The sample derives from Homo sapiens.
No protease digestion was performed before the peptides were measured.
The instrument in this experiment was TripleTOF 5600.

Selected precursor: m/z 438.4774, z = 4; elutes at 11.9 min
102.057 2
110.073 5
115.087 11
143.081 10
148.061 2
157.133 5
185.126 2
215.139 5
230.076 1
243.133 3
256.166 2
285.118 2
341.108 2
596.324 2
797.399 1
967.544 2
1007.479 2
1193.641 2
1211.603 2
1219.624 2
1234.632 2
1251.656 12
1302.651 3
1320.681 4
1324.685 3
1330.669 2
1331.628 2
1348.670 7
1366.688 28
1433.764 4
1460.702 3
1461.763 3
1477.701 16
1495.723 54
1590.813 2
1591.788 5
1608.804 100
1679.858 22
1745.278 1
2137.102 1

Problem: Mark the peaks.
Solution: 148.061 is y1, 285.118 is y2, 797.399 is y6, 1251.656 is y10, 1366.688 is y11, 1495.723 is y12, 1608.804 is y13, 1679.858 is y14, 143.081 is b2, 256.166 is b3, 1234.632 is y10-NH3, 1348.670 is y11-H2O, 1477.701 is y12-H2O, 1590.813 is y13-H2O, 1591.788 is y13-NH3, 115.087 is a2, 215.139 is int(LE-CO), 230.076 is int(DN), 243.133 is int(LE), 110.073 is imm(H)

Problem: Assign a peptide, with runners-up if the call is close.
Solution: AALEDNLARIRENHE
Match confidence: 99%